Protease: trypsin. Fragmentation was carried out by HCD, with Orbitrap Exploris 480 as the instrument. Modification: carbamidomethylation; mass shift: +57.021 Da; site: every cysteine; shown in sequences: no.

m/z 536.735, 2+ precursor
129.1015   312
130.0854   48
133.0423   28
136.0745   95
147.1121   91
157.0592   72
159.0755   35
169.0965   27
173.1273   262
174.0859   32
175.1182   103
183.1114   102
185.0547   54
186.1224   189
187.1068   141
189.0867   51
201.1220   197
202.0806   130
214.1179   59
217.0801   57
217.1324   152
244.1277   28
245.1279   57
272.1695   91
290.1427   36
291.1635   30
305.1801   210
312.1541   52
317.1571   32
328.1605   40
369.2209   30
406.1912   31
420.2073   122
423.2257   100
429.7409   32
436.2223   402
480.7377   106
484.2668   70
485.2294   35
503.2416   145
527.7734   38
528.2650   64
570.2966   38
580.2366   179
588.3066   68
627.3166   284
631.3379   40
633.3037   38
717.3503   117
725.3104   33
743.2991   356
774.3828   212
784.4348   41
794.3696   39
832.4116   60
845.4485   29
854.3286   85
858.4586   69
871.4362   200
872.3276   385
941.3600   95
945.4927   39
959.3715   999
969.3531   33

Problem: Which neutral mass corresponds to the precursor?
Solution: With 1.00728 as the proton mass, (m/z − 1.00728) × 2 = 1071.455 Da.

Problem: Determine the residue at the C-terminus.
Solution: The residue is lysine (K).

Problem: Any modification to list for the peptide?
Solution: Negative.

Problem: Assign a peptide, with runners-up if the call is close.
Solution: ISEYCDGTK - 99%

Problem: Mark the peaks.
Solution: 129.1015 = y1-H2O, 130.0854 = y1-NH3, 133.0423 = immonium C(cam), 136.0745 = immonium Y, 147.1121 = y1, 173.1273 = a2, 183.1114 = b2-H2O, 201.1220 = b2, 305.1801 = y3, 312.1541 = b3-H2O, 420.2073 = y4, 580.2366 = y5, 743.2991 = y6, 854.3286 = y7-H2O, 941.3600 = y8-H2O, 959.3715 = y8

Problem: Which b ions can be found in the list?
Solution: b2.

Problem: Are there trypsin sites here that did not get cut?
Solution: No, none.